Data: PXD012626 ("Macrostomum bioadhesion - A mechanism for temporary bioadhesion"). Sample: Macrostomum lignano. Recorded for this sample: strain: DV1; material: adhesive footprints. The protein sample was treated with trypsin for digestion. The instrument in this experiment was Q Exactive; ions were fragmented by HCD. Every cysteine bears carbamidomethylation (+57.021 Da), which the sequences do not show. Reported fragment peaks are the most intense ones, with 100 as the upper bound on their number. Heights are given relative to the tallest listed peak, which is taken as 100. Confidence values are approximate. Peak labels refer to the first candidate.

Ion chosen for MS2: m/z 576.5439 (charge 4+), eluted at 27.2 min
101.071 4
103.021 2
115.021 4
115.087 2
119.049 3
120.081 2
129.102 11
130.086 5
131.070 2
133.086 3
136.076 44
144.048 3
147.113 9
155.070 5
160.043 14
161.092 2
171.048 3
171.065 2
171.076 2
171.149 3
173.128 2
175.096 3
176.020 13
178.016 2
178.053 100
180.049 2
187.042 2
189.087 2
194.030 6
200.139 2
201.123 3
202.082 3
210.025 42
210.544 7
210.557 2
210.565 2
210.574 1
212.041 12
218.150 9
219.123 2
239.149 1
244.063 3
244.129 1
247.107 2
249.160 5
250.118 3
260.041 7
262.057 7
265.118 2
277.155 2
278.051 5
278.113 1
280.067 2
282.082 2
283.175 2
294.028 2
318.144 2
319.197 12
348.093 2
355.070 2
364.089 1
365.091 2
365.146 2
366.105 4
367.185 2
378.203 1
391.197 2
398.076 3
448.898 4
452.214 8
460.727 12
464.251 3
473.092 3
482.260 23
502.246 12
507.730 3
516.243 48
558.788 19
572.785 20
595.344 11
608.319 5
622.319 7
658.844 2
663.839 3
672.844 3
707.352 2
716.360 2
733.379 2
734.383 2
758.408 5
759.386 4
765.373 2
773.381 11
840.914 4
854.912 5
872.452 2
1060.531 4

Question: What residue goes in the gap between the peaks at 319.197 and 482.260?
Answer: The distance between the peaks is 163.063, which fits the residue mass of tyrosine (Y), 163.063.

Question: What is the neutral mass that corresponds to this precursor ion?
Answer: 2302.146 Da, from (m/z − 1.00728) × 4.

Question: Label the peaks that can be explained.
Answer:
mz,ion
101.071,imm(Q)
129.102,y1-18
130.086,y1-17
136.076,imm(Y)
147.113,y1
200.139,y2-18
201.123,y2-17
218.150,y2
319.197,y3
365.146,internal SNY
378.203,internal IYT
391.197,internal NYI
448.898,b11^3
452.214,b7^2
464.251,y4-18
482.260,y4
507.730,b8-17^2
516.243,b8^2
572.785,b9^2
595.344,y5
622.319,b10^2
663.839,b11-18^2
672.844,b11^2
707.352,b12-18^2
716.360,b12^2
758.408,y6
773.381,b13^2
854.912,b14^2
872.452,y7
1060.531,y9

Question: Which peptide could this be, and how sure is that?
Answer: RCNTRTNQIVTSNYIYTAK (99%)